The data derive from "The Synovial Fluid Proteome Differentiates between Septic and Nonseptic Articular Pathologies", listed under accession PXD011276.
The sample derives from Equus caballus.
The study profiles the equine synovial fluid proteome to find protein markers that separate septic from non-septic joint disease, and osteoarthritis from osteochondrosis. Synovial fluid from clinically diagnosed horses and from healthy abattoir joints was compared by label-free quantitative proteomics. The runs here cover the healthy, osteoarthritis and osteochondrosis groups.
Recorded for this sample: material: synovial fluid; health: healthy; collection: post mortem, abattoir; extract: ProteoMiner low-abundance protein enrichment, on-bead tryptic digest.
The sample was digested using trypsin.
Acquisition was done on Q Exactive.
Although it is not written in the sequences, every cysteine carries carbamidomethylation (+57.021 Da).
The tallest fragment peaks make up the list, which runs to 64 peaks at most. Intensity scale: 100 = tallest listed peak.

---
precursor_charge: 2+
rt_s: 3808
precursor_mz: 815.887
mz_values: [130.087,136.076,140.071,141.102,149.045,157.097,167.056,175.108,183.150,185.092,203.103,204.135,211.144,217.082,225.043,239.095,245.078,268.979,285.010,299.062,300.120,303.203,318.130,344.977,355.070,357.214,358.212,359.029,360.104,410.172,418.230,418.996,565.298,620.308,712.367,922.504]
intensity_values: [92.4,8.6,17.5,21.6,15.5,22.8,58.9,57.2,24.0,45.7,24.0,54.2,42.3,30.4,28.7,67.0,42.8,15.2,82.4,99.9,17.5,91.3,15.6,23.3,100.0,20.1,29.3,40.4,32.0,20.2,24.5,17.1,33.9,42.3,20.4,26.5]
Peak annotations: none made
Proposed peptides: unassigned
Precursor neutral mass: 1629.759 Da